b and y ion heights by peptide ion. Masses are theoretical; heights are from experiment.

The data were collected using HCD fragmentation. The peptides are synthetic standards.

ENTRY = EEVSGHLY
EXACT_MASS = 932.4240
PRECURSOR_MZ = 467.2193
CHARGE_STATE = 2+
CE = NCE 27
m/z	norm. int. [%]	Annotation
182.081	6	y1
259.092	19	b2
288.642	2	y5²⁺
295.165	3	y2
320.140	1	b6²⁺
338.177	16	y6²⁺
358.161	1	b3
376.682	1	b7²⁺
432.224	9	y3
445.193	1	b4
489.246	23	y4
576.278	100	y5
639.273	2	b6
675.346	40	y6
752.357	1	b7
804.389	2	y7
//

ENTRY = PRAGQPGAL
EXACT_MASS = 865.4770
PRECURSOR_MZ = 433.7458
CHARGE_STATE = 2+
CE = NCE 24
m/z	norm. int. [%]	Annotation
132.102	21	y1
203.139	16	y2
254.161	3	b2
255.643	3	b5²⁺
260.160	1	y3
304.169	8	b6²⁺
325.198	1	b3
332.680	78	b7²⁺
357.213	55	y4
368.198	100	b8²⁺
382.220	1	b4
485.272	1	y5
510.278	75	b5
607.331	1	b6
613.330	1	y7
664.353	37	b7
735.390	45	b8
769.432	1	y8
//

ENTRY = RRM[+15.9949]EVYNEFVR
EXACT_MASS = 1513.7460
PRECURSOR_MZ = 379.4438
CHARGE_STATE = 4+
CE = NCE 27
m/z	norm. int. [%]	Annotation
137.597	1	y2²⁺
157.108	1	b2²⁺
175.119	37	y1
211.132	3	y3²⁺
230.626	1	b3²⁺
274.187	100	y2
295.147	29	b4²⁺
344.682	35	b5²⁺
421.256	55	y3
426.213	39	b6²⁺
460.245	1	b3
483.235	85	b7²⁺
547.756	31	b8²⁺
550.298	11	y4
621.290	1	b9²⁺
664.341	1	y5
688.356	1	b5
//

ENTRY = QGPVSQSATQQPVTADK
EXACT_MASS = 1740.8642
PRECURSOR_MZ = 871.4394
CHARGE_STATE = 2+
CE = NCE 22
m/z	norm. int. [%]	Annotation
147.113	7	y1
262.140	23	y2
333.177	25	y3
382.208	14	b4
434.225	48	y4
469.241	8	b5
597.299	8	b6
630.346	100	y6
680.839	12	y13²⁺
684.331	5	b7
755.368	7	b8
758.404	28	y7
778.899	47	y15²⁺
807.410	12	y16²⁺
856.416	6	b9
886.463	15	y8
984.474	9	b10
987.511	32	y9
1058.548	23	y10
1112.533	21	b11
1145.580	46	y11
1273.638	19	y12
1308.654	10	b13
1360.670	31	y13
1409.702	3	b14
1480.739	4	b15
1595.766	3	b16
//

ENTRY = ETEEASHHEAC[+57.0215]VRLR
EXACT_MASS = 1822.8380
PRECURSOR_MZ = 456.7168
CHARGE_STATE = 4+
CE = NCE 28
m/z	norm. int. [%]	Annotation
175.119	10	y1
231.098	16	b2
393.205	36	y9³⁺
422.216	31	y10³⁺
445.895	100	y11³⁺
488.909	98	y12³⁺
520.775	45	y8²⁺
531.923	97	y13³⁺
565.606	24	y14³⁺
589.304	9	y9²⁺
632.820	12	y10²⁺
668.339	20	y11²⁺
732.860	7	y12²⁺
//